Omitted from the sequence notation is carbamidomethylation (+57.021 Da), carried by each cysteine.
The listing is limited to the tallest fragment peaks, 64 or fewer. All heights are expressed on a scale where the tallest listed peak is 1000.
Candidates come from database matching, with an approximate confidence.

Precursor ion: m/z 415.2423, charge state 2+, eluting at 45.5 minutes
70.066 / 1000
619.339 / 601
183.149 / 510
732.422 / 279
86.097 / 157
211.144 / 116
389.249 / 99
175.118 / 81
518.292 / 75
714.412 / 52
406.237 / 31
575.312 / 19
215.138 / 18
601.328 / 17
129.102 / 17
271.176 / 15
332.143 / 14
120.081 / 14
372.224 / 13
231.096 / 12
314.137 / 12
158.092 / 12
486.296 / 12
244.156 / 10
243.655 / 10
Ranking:
1) PLTETIR (high, 99%)
Modified residues: none
Precursor mass error: -0.6 ppm
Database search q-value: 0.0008
Observed mass: 828.470 Da
Peptide ends: one end was not made by the enzyme
Residues whose order the peaks leave open: T5-I6
Peak assignments:
- 175.118: y1
- 389.249: y3
- 518.292: y4
- 619.339: y5
- 732.422: y6
- 211.144: b2
- 158.092: y1-NH3
- 271.176: y2-NH3
- 372.224: y3-NH3
- 601.328: y5-H2O
- 714.412: y6-H2O
- 183.149: a2
- 406.237: parent-H2O^2
- 215.138: internal LT
- 231.096: internal TE
- 332.143: internal TET
- 70.066: immonium P
- 86.097: immonium L/I

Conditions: Proteins were digested with trypsin. Spectrometer: Q Exactive Plus.